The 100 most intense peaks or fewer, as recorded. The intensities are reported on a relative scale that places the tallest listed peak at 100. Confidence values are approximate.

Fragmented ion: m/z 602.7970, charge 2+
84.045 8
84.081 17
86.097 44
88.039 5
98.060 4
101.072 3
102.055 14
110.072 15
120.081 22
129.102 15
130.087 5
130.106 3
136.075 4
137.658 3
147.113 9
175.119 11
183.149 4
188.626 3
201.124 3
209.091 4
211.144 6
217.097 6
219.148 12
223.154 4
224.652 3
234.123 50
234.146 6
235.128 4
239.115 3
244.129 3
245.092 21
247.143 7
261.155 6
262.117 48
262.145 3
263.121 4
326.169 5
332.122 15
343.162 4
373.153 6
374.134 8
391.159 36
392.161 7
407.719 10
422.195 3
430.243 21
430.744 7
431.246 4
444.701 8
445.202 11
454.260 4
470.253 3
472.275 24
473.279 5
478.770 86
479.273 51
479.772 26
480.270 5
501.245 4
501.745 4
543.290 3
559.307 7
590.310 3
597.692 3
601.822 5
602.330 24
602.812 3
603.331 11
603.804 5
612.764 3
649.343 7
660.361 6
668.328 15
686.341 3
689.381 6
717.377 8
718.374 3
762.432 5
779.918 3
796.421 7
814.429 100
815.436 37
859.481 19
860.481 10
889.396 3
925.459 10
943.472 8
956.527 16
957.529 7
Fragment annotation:
147.113: y1 +K
472.275: y4 +PLD
559.307: y5 +S
660.361: y6 +T
717.377: y7 +G
814.429: y8 +P
407.719: y8^2
943.472: y9 +E
262.117: b2 +NF
391.159: b3 +E
129.102: y1-H2O
130.087: y1-NH3
244.129: y2-H2O
796.421: y8-H2O
925.459: y9-H2O
245.092: b2-NH3
373.153: b3-H2O
374.134: b3-NH3
234.123: a2
183.149: int. PL-CO
211.144: int. PL
326.169: int. PLD
343.162: int. PGTS
84.045: imm(E-H2O)
84.081: imm(K-NH3)
86.097: imm(L/I)
88.039: imm(D)
102.055: imm(E)
120.081: imm(F)
130.106: y1-H2O isotope
235.128: a2 isotope
263.121: b2 isotope
392.161: b3 isotope
473.279: y4 isotope
815.436: y8 isotope
Peptide: NFEPGTSPLDK (99%)
Precursor error: +1.9 ppm; Matched intensity: 53%; Cleavages seen: 7 of 10; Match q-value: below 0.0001; From protein: Spore photoproduct lyase (BATR1942_04730, A0ABM5LVC8); Protein positions: 205-215; Taxon: Bacillus atrophaeus

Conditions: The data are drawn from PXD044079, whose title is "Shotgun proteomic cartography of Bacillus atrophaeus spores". Sampled organism(s): Bacillus atrophaeus ATCC 9372. Experimental condition: strain: ATCC 9372; material: spores; extract: SDS-PAGE single band, trypsin digest. Enzymatic digestion was performed using trypsin. The mass spectrometer used for acquisition was Q Exactive HF.